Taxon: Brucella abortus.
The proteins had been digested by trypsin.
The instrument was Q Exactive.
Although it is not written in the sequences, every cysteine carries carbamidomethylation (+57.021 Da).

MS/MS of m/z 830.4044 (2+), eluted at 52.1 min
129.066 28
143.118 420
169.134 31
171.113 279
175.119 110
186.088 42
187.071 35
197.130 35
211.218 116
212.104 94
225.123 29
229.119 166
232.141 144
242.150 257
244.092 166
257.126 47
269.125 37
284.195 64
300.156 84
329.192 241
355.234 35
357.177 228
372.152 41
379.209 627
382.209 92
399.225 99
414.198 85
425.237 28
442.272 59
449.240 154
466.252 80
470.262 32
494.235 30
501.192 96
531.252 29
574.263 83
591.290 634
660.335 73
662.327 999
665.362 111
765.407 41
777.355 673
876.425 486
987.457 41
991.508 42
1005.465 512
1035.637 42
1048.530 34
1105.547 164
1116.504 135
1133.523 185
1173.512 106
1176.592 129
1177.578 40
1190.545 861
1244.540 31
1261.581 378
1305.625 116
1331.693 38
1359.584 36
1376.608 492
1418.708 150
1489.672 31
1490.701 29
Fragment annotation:
175.12 y1
232.14 y2
379.21 y3
494.24 y4
591.29 y5
662.33 y6
777.36 y7
876.43 y8
1005.47 y9
1133.52 y10
1190.55 y11
1261.58 y12
1376.61 y13
171.11 b2
284.20 b3
399.23 b4
470.26 b5
574.26 y5-NH3
987.46 y9-H2O
1116.50 y10-NH3
1173.51 y11-NH3
1359.58 y13-NH3
143.12 a2
129.07 int. AG
186.09 int. GQ
187.07 int. DA
229.12 int. ID
244.09 int. DAG
257.13 int. AGQ
300.16 int. IDA
357.18 int. QEV
372.15 int. DAGQ
414.20 int. GQEV
Candidate: GIIDAGQEVDAPDFGR (99%)
Modified residues: none
Formula: C71H110N20O26
Calculated mass: 1658.7900 Da
Mass error: +2.5 ppm
Explained intensity: 77%
Bonds covered: 14 of 15
Protein: prephenate dehydrogenase (tyrC, Q57AR6)
Protein positions: 287-302
Taxon: Brucella abortus
Precursor neutral mass: 1658.794 Da
Likely also present: IQIEAGGPEWLHPGR/2 at m/z 830.44, with b2 242.15, y3 329.19, b3 355.23, y4 466.25, y8 991.51, y9 1048.53, y11 1176.59